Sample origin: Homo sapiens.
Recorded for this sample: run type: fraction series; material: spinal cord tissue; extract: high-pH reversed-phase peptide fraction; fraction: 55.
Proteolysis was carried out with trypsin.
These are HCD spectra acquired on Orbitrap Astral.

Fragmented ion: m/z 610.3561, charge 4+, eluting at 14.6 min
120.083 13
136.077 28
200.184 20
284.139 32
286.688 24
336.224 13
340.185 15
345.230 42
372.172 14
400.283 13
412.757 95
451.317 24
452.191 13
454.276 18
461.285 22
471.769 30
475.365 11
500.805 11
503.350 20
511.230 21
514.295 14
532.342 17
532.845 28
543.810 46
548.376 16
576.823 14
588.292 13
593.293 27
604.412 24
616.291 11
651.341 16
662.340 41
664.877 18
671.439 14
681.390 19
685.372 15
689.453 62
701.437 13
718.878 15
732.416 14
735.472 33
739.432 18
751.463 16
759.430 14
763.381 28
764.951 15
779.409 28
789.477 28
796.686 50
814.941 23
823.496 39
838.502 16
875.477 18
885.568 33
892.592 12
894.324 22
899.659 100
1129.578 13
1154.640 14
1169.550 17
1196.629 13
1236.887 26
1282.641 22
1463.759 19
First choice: (+304.21)-VVSVLTVLHQDWLNGK(+304.21) with a sodium ion in place of a proton (+21.982 Da); the site is not settled, low
Neutral mass: 2437.395 Da
Peak identities:
| m/z | ion |
|---|---|
| 689.453 | b4 |
| 662.340 | y8++ |
| 885.568 | b6-H2O |
| 735.472 | y4 |
| 451.317 | y1 |
| 461.285 | y5++ |
| 503.350 | b2 |
| 875.477 | y12++ |
| 718.878 | y9++ |
| 671.439 | b4-H2O |
| 759.430 | b11++ |
| 475.365 | a2 |